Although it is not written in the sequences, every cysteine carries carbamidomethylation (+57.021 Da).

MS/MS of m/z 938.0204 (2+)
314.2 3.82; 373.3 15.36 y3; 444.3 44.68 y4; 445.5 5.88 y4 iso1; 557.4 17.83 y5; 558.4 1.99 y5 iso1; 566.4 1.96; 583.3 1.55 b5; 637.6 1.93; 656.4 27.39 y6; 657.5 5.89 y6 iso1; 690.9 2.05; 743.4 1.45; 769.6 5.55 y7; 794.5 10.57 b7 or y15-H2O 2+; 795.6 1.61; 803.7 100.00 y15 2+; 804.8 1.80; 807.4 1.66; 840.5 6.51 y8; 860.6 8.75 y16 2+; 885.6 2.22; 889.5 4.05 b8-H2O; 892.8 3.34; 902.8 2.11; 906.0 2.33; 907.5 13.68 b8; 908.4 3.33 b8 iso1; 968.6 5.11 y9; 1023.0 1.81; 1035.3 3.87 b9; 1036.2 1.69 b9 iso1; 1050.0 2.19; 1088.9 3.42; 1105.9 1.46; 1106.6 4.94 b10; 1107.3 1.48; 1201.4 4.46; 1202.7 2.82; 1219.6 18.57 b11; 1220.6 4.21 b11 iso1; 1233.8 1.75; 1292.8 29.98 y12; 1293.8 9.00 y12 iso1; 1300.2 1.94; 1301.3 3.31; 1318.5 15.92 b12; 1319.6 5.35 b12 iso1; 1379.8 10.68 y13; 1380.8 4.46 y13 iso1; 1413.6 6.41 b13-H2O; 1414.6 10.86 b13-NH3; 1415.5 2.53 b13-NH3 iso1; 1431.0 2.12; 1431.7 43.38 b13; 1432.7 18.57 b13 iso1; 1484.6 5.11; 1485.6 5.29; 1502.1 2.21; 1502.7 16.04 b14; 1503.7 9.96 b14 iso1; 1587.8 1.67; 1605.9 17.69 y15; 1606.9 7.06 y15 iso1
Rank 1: (ac)-INPESPNIQAIVIAPTR
Confidence: 90%
Elemental formula: C83H139N23O26; Calculated monoisotopic mass: 1874.0262 Da; Mass error: +0.0 ppm; Species: Bacillus subtilis; Residues the ladder does not order: P3-E4, P6-I8, P15-R17

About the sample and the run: In terms of species, the sample is from Bacillus subtilis subsp. subtilis str. 168. Sample details: strain: 168; material: cells; medium: LB; extract: anti-FLAG affinity pull-down, in-gel tryptic digest. The proteins underwent trypsin digestion. These spectra were measured on Q Exactive Plus. Fragments were measured at unit resolution, so match them within 0.5 m/z.